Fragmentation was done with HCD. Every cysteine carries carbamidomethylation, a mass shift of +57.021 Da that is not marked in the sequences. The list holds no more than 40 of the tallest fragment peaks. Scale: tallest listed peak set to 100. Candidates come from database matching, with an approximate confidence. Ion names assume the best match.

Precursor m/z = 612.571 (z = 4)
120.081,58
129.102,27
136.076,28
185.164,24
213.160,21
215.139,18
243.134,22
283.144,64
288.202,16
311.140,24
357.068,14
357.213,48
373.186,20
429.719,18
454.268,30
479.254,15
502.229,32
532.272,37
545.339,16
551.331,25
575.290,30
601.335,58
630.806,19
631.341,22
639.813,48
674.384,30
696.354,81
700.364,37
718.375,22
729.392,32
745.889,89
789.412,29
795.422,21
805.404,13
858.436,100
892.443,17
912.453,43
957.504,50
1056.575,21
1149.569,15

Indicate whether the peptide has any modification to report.
Nope.

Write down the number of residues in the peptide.
It has 21 residues.

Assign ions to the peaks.
* 545.339 = y4
* 674.384 = y5
* 789.412 = y6
* 1149.569 = y10
* 575.290 = y10++
* 639.813 = y11++
* 696.354 = y12++
* 745.889 = y13++
* 795.422 = y14++
* 357.213 = b3
* 454.268 = b4
* 601.335 = b5
* 729.392 = b6
* 858.436 = b7
* 429.719 = b7++
* 957.504 = b8
* 479.254 = b8++
* 1056.575 = b9
* 129.102 = y1-H2O
* 630.806 = y11-H2O++
* 185.164 = VL-CO internal
* 213.160 = VL internal
* 215.139 = LE-CO internal
* 243.134 = LE internal
* 373.186 = PFQ internal
* 502.229 = PFQE internal
* 700.364 = PFQEVV internal
* 120.081 = Imm-F

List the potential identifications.
KLDPFQEVVLESSSVDELREK
Conf.: 99%

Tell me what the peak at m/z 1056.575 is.
That's b9 at m/z 1056.575, in other words the first 9 residues (KLDPFQEVV), charge 1+.

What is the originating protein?
Ubiquitin carboxyl-terminal hydrolase 47 (USP47, Q96K76), residues 1238 to 1258.

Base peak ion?
Peak m/z 858.436 -> b7: the first 7 residues (KLDPFQE), charge 1+.